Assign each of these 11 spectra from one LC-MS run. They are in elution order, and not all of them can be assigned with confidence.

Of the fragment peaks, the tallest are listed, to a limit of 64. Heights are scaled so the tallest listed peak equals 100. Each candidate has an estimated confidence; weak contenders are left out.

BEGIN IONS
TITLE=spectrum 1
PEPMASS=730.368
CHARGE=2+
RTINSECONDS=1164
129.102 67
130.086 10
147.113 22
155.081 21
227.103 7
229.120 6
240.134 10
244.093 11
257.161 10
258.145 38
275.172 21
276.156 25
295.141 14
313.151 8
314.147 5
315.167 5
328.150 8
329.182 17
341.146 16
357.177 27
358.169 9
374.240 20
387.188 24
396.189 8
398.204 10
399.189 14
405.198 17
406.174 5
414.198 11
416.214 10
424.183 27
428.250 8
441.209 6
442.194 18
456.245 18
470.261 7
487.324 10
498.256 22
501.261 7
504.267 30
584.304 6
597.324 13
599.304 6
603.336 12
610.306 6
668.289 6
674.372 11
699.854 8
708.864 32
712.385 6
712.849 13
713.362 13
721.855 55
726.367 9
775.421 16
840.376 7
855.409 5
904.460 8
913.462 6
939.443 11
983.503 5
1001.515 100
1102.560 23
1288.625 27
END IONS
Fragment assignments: 147.11: y1, 276.16: y2, 405.20: y3, 504.27: y4, 603.34: y5, 674.37: y6, 775.42: y7, 904.46: y8, 1001.52: y9, 501.26: y9++, 1102.56: y10, 1288.63: y12, 358.17: b3, 129.10: y1-H2O, 130.09: y1-NH3, 258.15: y2-H2O, 387.19: y3-H2O, 983.50: y9-H2O, 341.15: b3-NH3, 441.21: b4-H2O, 442.19: b4-NH3, 668.29: b6-NH3, 840.38: b8-NH3, 939.44: b9-NH3, 721.86: precursor-NH3++, 227.10: int PE, 229.12: int VE, 328.15: int ETP, 399.19: int PETA, 498.26: int PETAV, 597.32: int PETAVV
ID: (carb)-KGETPETAVVEEK
Estimated probability: 0.90
Other candidates: n/a
Share of listed intensity explained: 62% | Source protein: Plasma membrane-associated cation-binding protein 1 (PCAP1, Q96262)

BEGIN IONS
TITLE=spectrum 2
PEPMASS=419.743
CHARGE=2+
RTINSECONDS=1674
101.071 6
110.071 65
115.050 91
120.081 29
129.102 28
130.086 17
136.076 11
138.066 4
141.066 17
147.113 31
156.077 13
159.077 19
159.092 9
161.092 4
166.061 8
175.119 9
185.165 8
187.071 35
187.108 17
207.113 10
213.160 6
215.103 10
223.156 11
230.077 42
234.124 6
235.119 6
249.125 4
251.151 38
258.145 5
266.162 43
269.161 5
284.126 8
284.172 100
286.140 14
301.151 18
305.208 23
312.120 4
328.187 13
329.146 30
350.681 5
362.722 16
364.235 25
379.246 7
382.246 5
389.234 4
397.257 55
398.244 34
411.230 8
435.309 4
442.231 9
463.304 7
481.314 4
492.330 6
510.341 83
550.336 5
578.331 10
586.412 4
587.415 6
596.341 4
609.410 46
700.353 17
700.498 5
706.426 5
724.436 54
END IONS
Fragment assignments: 147.11: y1, 284.17: y2, 397.26: y3, 510.34: y4, 609.41: y5, 305.21: y5++, 724.44: y6, 362.72: y6++, 115.05: b1, 230.08: b2, 329.15: b3, 442.23: b4, 129.10: y1-H2O, 130.09: y1-NH3, 266.16: y2-H2O, 379.25: y3-H2O, 492.33: y4-H2O, 706.43: y6-H2O, 301.15: a3, 411.23: precursor-NH3++, 185.17: int VL-CO, 187.11: int DV-CO, 213.16: int VL, 215.10: int DV, 223.16: int LH-CO, 251.15: int LH, 328.19: int DVL, 364.24: int LLH, 463.30: int VLLH, 110.07: imm. H
ID: (carb)-ADVLLHK
Estimated probability: 0.85
Other candidates: n/a
Share of listed intensity explained: 73%

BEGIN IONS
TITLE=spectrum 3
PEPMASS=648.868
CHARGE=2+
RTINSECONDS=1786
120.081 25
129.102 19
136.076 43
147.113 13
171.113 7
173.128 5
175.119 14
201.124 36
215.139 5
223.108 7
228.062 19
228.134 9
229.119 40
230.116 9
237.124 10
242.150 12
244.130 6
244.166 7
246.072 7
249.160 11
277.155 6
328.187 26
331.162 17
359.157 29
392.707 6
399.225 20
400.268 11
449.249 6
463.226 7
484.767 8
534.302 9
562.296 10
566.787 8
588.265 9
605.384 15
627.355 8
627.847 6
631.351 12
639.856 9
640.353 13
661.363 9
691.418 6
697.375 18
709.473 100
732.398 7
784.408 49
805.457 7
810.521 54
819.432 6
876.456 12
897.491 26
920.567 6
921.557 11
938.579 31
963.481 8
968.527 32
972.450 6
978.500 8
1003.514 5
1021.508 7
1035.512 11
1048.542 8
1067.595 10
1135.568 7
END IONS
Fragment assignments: 147.11: y1, 244.17: y2, 400.27: y3, 709.47: y6, 810.52: y7, 938.58: y8, 246.07: b2, 359.16: b3, 588.27: b5, 129.10: y1-H2O, 920.57: y8-H2O, 921.56: y8-NH3, 228.06: b2-H2O, 331.16: a3, 640.35: precursor-NH3++
ID: (carb)-SDLQTPLVRPK
Estimated probability: 0.80
Other candidates: n/a

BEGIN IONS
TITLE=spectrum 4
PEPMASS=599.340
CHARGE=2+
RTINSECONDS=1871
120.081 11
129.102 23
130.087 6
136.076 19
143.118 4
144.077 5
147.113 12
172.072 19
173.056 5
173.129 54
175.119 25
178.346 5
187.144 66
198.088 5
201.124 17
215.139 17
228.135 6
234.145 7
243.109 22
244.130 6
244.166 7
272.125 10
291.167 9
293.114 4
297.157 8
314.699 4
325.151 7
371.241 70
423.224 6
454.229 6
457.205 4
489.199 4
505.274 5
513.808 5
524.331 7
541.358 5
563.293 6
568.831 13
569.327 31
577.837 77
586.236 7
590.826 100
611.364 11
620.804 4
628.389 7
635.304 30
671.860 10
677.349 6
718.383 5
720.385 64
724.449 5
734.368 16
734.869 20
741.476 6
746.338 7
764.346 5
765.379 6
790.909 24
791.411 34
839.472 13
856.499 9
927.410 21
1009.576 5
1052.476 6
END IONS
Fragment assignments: 175.12: y1, 541.36: y4, 628.39: y5, 314.70: y5++, 741.48: y6, 371.24: y6++, 856.50: y7, 513.81: y9++, 172.07: b1, 243.11: b2, 457.21: b4, 524.33: y4-NH3, 611.36: y5-NH3, 724.45: y6-NH3, 839.47: y7-NH3, 1009.58: y9-NH3, 325.15: b3-NH3, 144.08: a1, 590.83: precursor-NH3++
ID: (carb)-QAVDISPLRR
Estimated probability: 0.90
Other candidates: n/a
Share of listed intensity explained: 32%

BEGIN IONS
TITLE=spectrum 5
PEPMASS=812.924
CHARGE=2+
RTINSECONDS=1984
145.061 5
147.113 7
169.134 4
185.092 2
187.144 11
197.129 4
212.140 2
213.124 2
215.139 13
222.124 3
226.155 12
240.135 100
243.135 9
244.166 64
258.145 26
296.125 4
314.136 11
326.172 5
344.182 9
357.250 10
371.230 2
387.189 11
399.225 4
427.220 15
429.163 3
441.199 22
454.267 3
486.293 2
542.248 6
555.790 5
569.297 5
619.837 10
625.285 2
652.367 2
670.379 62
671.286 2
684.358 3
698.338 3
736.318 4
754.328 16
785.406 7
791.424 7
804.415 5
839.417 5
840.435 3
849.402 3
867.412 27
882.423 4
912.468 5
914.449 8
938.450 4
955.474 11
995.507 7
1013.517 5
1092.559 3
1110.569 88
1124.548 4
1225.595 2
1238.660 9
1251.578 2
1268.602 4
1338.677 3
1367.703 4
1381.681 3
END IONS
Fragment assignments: 147.11: y1, 244.17: y2, 357.25: y3, 486.29: y4, 670.38: y6, 785.41: y7, 914.45: y8, 1013.52: y9, 1110.57: y10, 555.79: y10++, 1238.66: y11, 619.84: y11++, 1367.70: y12, 684.36: y12++, 145.06: b1, 258.15: b2, 387.19: b3, 955.47: b8, 1268.60: b11, 1381.68: b12, 226.16: y2-H2O, 652.37: y6-H2O, 995.51: y9-H2O, 1092.56: y10-H2O, 240.14: b2-H2O, 938.45: b8-NH3, 1251.58: b11-NH3, 804.42: precursor-NH3++, 169.13: int PV-CO, 185.09: int PS, 197.13: int PV, 215.14: int IE-CO, 243.14: int IE, 296.13: int PSE-H2O, 314.14: int PSE, 326.17: int PVE, 371.23: int IEK, 427.22: int PSEL, 429.16: int EDPS, 441.20: int PVED, 454.27: int EKPV, 625.29: int PVEDPS
ID: (carb)-TIEKPVEDPSELPK
Estimated probability: 0.90
Other candidates: n/a
Share of listed intensity explained: 82%

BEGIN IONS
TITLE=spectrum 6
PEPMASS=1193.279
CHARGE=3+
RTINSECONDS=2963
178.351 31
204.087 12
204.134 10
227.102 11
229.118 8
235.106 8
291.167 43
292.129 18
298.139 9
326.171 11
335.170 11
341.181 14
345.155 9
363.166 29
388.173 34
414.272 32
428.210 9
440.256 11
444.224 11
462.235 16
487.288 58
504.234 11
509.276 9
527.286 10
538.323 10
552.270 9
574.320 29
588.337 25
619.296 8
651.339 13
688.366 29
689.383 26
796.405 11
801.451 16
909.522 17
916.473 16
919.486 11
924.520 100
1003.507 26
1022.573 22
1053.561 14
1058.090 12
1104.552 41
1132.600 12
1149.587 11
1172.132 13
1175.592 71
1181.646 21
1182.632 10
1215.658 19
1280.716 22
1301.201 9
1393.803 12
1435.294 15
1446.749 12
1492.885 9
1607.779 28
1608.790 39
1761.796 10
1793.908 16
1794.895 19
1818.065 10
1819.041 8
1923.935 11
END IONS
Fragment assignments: 414.27: y4, 924.52: y9, 1053.56: y10, 527.29: y10++, 1181.65: y11, 1280.72: y12, 1393.80: y13, 1492.89: y14, 1818.07: y17, 909.52: y17++, 1022.57: y19++, 1058.09: y20++, 1172.13: y22++, 1215.66: y23++, 1435.29: y28++, 298.14: int EAP, 326.17: int EPV, 341.18: int PTAA, 538.32: int PVEVI, 552.27: int PEPVE, 651.34: int PEPVEV
ID: SSDSGSTSPTAAVSVEAPEPVEVIVKEPPQSTPAVK
Estimated probability: 0.90
Other candidates: n/a
Share of listed intensity explained: 32%

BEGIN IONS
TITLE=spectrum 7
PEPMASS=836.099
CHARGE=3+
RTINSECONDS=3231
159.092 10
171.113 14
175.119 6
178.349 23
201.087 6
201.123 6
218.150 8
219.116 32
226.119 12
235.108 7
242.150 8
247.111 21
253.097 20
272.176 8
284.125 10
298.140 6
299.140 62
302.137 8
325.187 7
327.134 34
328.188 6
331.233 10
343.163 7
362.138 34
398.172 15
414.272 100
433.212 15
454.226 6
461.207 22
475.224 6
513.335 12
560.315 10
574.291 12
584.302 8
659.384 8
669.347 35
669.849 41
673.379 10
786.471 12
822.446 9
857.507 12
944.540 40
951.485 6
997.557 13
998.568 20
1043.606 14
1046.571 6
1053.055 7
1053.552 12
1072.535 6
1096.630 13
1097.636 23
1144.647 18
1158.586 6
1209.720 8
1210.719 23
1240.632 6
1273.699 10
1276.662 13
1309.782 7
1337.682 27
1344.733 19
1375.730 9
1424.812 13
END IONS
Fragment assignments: 1046.57: y9, 1276.66: y11, 1375.73: y12, 1053.06: y18++, 171.11: b2, 242.15: b3, 1158.59: y10-NH3, 1053.55: y18++ 13C
ID: VAAC(cam)PQVEYLVTEDVSEEIVKK
Estimated probability: 0.85
Other candidates: n/a
Share of listed intensity explained: 7%

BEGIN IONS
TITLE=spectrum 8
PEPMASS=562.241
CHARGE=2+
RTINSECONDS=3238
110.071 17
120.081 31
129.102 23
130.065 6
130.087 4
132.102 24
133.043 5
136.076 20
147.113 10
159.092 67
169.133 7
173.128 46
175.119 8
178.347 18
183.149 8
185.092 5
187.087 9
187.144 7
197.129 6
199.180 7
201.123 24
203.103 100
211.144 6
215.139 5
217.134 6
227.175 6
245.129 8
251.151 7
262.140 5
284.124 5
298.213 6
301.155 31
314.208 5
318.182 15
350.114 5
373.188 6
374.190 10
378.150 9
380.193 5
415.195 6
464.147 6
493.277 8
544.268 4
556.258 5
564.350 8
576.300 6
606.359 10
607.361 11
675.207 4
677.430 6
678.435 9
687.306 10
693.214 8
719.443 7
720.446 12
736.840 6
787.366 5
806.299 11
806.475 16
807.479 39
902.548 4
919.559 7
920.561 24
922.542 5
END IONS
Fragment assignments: 132.10: y1, 318.18: y2, 693.21: b7, 806.30: b8, 675.21: b7-H2O, 133.04: imm. C(cam), 159.09: imm. W
ID: GGDC(cam)TSDIWI
Estimated probability: 0.65
Other candidates: n/a

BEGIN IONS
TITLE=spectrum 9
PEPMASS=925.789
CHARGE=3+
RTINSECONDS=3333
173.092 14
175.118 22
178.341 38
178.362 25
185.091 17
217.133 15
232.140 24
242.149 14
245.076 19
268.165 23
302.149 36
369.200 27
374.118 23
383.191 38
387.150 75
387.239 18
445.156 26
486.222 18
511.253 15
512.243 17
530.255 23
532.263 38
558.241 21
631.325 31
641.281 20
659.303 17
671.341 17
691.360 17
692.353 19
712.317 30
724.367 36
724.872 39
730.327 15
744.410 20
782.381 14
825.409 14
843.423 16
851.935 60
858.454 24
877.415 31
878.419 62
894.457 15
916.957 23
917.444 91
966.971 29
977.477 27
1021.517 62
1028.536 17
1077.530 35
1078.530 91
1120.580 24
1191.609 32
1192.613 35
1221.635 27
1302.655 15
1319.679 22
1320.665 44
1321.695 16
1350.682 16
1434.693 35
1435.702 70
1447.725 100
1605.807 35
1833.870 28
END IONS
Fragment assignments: 175.12: y1, 232.14: y2, 369.20: y3, 532.26: y4, 631.33: y5, 744.41: y6, 858.45: y7, 1021.52: y8, 1120.58: y9, 1221.64: y10, 1350.68: y11, 1447.73: y12, 724.37: y12++, 825.41: y14++, 1833.87: y16, 917.44: y16++, 966.97: y17++, 173.09: b2, 530.26: b5, 730.33: b7, 843.42: b8, 268.17: b3-H2O, 383.19: b4-H2O, 512.24: b5-H2O, 641.28: b6-H2O, 712.32: b7-H2O, 185.09: int PS, 245.08: int DE, 374.12: int DEE, 387.15: int PSSD, 445.16: int DEEA, 724.87: y12++ 13C
ID: ATIDEEAIVPSSDPETVYNIVYHGR
Estimated probability: 0.99
Other candidates: n/a
Share of listed intensity explained: 51%

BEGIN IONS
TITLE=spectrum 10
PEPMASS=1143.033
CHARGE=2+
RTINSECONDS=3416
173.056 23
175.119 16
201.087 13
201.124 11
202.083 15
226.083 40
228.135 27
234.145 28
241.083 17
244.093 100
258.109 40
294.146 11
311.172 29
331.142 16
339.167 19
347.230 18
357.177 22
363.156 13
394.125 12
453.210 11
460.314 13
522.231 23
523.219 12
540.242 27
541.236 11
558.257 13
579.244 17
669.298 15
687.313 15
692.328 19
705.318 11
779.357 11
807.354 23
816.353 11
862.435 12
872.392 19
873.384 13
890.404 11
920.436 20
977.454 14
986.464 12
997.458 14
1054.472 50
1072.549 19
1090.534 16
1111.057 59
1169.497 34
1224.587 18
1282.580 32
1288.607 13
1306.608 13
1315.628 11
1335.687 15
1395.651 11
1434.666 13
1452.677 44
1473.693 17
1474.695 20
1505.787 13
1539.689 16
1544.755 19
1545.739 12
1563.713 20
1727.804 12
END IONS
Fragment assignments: 363.16: y3, 997.46: y8, 1054.47: y9, 1169.50: y10, 1282.58: y11, 1395.65: y12, 1452.68: y13, 1727.80: y15, 244.09: b2, 357.18: b3, 558.26: b5, 705.32: b6, 890.40: b8, 1288.61: b12, 258.11: y2-H2O, 1434.67: y13-H2O, 1563.71: y14-NH3, 226.08: b2-H2O, 339.17: b3-H2O, 453.21: b4-H2O, 540.24: b5-H2O, 687.31: b6-H2O, 816.35: b7-NH3, 872.39: b8-H2O, 873.38: b8-NH3, 986.46: b9-NH3, 173.06: int DG, 201.12: int LS, 202.08: int NS, 228.14: int NI, 394.13: int YDD
ID: ENINSFQGLLDGKYDDLSEQ
Estimated probability: 0.99
Other candidates: n/a
Share of listed intensity explained: 55%

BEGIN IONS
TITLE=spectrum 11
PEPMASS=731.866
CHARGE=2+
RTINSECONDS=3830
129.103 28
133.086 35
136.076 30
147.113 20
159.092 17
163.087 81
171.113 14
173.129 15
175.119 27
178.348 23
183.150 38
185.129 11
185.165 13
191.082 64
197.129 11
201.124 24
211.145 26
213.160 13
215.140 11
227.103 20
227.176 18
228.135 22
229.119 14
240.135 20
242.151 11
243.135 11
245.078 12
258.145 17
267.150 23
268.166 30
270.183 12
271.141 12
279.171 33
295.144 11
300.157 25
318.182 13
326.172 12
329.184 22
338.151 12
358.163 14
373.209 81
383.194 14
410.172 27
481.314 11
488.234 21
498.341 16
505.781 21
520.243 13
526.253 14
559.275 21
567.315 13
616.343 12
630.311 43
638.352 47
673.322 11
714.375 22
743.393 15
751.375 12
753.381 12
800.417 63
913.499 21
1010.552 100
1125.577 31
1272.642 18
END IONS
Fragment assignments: 147.11: y1, 373.21: y3, 488.23: y4, 559.28: y5, 630.31: y6, 743.39: y7, 800.42: y8, 913.50: y9, 1010.55: y10, 505.78: y10++, 1125.58: y11, 1272.64: y12, 191.08: b1, 338.15: b2, 129.10: y1-H2O, 258.15: y2-H2O, 163.09: a1, 171.11: int LG, 183.15: int PL-CO, 185.13: int LA, 211.15: int PL, 227.10: int PE, 242.15: int GLA, 268.17: int PLG, 326.17: int DPL, 383.19: int DPLG
ID: (carb)-FFDPLGLAADPEK
Estimated probability: 0.85
Other candidates: n/a
Share of listed intensity explained: 55%

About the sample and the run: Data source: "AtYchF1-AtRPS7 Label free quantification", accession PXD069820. This sample is of Arabidopsis thaliana origin. Conditions of this sample: material: whole seedlings; time: 11 days old. Protease for the digest: trypsin. Mass spectrometer Orbitrap Fusion Lumos, fragmentation HCD.